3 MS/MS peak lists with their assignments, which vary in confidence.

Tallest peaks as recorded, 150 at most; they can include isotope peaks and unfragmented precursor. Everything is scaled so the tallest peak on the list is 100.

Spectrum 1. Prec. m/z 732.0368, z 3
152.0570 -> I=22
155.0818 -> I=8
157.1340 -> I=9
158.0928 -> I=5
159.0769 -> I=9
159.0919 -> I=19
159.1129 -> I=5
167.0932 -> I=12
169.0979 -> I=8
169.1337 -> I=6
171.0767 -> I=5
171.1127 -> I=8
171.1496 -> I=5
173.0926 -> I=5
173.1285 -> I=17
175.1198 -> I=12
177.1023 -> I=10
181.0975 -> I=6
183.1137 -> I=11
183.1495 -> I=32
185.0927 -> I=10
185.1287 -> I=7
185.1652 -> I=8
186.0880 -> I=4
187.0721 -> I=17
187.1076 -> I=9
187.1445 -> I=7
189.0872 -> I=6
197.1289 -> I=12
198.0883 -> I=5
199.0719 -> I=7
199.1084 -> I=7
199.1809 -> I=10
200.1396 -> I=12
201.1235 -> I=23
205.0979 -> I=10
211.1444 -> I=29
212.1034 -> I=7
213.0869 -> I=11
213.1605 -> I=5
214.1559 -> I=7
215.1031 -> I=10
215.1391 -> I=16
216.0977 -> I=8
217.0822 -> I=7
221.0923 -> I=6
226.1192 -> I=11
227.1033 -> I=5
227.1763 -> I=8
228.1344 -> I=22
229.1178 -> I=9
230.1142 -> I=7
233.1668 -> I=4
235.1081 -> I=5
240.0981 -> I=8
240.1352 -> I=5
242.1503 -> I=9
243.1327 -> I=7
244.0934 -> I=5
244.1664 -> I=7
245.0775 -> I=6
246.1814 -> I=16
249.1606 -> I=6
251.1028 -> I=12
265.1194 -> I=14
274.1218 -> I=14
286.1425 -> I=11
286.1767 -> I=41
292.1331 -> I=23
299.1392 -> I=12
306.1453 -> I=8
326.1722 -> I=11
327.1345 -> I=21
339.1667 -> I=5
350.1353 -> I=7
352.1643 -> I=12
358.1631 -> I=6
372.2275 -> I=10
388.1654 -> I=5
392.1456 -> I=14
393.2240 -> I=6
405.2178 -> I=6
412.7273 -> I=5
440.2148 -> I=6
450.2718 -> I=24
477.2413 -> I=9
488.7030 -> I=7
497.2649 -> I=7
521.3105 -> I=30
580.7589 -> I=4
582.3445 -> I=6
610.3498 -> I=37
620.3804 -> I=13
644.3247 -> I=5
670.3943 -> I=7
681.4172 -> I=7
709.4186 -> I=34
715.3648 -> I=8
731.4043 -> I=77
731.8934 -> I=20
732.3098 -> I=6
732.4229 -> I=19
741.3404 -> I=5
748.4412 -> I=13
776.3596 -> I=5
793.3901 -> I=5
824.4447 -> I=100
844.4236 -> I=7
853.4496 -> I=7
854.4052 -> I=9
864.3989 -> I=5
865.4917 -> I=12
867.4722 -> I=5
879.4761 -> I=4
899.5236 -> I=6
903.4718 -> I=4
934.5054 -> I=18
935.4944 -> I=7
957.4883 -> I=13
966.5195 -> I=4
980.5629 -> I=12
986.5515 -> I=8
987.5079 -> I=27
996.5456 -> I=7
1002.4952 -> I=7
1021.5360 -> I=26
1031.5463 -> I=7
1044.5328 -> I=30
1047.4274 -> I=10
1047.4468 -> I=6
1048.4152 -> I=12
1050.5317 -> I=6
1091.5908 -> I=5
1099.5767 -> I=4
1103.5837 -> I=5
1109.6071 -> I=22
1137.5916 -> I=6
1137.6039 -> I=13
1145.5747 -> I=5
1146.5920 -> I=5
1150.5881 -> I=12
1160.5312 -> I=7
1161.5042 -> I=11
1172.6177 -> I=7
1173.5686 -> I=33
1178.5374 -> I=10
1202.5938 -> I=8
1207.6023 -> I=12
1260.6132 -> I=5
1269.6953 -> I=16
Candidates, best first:
1. [Carbamidomethyl]-RPWLVDYGESGEQVAGFVK: 65%
Marked peaks:
y2	246.1814
y3^2+	197.1289
y4	450.2718
y5	521.3105
y6	620.3804
y7	748.4412
y9	934.5054
y10	1021.5360
y11	1150.5881
y12	1207.6023
b3	497.2649
b4	610.3498
b5	709.4186
b6	824.4447
b6^2+	412.7273
b7	987.5079
b8	1044.5328
b9	1173.5686
b10	1260.6132
a9	1145.5747
int. VAG	228.1344
int. YGE	350.1353
imm. W	159.0919

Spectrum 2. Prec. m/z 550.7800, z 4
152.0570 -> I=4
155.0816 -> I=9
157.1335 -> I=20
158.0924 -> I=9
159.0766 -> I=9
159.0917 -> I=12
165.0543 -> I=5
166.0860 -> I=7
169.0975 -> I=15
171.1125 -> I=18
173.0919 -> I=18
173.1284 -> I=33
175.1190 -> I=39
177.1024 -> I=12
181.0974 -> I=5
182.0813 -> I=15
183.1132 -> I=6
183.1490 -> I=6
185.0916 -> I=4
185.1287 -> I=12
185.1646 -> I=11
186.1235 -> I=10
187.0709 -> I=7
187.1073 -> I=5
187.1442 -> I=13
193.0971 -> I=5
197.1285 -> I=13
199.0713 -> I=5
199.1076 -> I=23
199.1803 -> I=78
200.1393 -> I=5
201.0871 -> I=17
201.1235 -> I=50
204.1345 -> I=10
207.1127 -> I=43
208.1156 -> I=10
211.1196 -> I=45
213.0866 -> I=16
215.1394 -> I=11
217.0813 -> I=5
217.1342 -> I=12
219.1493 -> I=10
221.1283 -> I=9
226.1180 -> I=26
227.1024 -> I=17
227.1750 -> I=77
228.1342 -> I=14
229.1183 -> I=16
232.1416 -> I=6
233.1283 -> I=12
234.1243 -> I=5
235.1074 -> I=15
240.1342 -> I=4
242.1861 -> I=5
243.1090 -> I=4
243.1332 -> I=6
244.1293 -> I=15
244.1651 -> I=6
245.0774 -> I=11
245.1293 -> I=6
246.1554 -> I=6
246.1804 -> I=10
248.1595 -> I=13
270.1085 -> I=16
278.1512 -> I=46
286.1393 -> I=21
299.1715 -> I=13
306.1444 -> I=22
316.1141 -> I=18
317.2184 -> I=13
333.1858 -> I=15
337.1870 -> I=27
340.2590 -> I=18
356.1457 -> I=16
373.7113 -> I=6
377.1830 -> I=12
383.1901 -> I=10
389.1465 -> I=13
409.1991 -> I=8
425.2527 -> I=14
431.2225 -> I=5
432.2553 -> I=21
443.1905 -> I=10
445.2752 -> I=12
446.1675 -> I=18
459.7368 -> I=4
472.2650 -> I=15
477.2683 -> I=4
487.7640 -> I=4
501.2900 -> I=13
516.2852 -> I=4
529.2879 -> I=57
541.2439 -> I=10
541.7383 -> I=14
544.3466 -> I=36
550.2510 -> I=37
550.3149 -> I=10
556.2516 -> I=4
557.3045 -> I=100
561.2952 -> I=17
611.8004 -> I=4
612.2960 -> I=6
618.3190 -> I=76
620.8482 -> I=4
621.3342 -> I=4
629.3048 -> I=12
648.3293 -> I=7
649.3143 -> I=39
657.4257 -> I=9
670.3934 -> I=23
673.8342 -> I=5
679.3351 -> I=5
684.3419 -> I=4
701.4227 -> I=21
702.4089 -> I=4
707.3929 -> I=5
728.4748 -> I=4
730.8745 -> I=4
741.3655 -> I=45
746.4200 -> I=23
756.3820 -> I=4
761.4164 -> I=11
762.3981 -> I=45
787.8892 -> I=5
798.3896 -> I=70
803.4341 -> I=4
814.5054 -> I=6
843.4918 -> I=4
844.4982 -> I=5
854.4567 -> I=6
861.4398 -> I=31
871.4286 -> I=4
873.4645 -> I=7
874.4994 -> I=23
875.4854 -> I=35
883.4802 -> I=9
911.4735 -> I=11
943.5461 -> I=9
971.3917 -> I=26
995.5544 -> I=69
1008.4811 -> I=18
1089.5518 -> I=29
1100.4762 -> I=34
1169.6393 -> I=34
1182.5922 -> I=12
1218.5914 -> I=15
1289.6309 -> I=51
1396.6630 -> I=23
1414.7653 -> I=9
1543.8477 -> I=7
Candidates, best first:
1. [Carbamidomethyl]-ARPFPDGLAEDIDKGEVSAR: 70%
Marked peaks:
y1	175.1190
y2	246.1554
y3	333.1858
y4	432.2553
y5	561.2952
y6	618.3190
y7	746.4200
y7^2+	373.7113
y8	861.4398
y8^2+	431.2225
y9^2+	487.7640
y10	1089.5518
y11	1218.5914
y12	1289.6309
y15^2+	787.8892
b4	529.2879
b6	741.3655
b7	798.3896
b8	911.4735
y1-NH3	158.0924
a4	501.2900
a8	883.4802
int. PDG	270.1085
int. DGL	286.1393
int. AED	316.1141
int. PDGL	383.1901

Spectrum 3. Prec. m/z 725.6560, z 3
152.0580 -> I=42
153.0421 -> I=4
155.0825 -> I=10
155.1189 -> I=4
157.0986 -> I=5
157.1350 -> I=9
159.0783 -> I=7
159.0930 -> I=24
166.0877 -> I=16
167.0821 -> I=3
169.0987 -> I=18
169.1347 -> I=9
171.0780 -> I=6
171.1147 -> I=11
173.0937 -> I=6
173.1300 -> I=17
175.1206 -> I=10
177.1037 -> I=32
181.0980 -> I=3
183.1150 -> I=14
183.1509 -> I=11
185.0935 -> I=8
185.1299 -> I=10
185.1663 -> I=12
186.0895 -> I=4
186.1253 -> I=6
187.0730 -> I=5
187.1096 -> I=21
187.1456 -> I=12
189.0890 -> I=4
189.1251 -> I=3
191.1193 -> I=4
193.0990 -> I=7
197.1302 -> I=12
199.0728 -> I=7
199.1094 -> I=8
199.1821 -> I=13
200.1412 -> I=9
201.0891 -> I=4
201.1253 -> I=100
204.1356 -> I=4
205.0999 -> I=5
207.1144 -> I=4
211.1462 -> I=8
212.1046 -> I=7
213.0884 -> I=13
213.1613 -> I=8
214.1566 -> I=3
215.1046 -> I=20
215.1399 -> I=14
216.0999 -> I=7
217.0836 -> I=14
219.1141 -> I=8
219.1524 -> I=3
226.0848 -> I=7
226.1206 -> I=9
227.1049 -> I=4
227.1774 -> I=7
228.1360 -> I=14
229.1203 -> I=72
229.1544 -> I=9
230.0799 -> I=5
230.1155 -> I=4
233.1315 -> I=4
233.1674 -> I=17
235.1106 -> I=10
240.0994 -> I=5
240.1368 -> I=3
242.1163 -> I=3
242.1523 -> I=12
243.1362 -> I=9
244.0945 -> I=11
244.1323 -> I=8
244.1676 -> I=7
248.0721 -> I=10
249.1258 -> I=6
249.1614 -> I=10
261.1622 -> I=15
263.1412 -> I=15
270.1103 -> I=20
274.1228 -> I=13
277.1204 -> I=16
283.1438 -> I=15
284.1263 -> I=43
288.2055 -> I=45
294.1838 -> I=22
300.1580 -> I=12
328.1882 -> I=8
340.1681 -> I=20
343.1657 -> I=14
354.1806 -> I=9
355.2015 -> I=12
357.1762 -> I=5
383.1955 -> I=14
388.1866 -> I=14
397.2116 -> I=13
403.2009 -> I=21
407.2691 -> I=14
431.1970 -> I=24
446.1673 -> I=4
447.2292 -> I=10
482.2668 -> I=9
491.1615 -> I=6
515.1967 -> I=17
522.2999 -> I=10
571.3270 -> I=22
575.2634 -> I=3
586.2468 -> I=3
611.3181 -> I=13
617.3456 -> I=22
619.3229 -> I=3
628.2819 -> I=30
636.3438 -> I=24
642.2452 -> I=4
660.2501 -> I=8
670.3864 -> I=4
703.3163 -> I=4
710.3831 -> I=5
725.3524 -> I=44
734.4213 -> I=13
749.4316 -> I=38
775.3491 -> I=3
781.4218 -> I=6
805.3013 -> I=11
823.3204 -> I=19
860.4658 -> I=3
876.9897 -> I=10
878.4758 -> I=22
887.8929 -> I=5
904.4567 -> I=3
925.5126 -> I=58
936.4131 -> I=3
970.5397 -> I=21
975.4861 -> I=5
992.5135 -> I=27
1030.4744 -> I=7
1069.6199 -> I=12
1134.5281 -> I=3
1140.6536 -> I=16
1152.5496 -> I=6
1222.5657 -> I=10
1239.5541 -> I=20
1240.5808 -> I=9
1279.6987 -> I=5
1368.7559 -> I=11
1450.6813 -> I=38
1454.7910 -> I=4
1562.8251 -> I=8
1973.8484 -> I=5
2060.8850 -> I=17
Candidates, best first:
1. VDTDGN[Deamidated]GYISC[Carbamidomethyl]NELNDLFK: 90%
Mods: deamidation on N6 and carbamidomethylation on C11 | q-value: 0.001 | Protein: Plastin-2 (Lcp1, Q61233) | Order taken from the database: V1-D2, T3-G7, F18-K19
Marked peaks:
y2	294.1838
y3	407.2691
y3^2+	204.1356
y4	522.2999
y5	636.3438
y6	749.4316
y7	878.4758
y8	992.5135
y9	1152.5496
y10	1239.5541
b2	215.1046
b7	660.2501
b8	823.3204
b9	936.4131
y5-NH3	619.3229
y7-H2O	860.4658
y8-NH3	975.4861
y9-H2O	1134.5281
y10-NH3	1222.5657
b7-H2O	642.2452
b8-H2O	805.3013
a2	187.1096

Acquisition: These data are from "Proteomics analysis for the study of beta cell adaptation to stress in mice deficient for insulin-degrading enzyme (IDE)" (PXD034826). The sample was sourced from Mus musculus. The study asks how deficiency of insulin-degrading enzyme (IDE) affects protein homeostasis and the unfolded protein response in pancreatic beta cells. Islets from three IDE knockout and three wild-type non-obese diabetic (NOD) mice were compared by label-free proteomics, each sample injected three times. enzyme=trypsin. Analysis was carried out on timsTOF. The peak lists were processed by MaxQuant, which moves fragments of known charge to their 1+ m/z.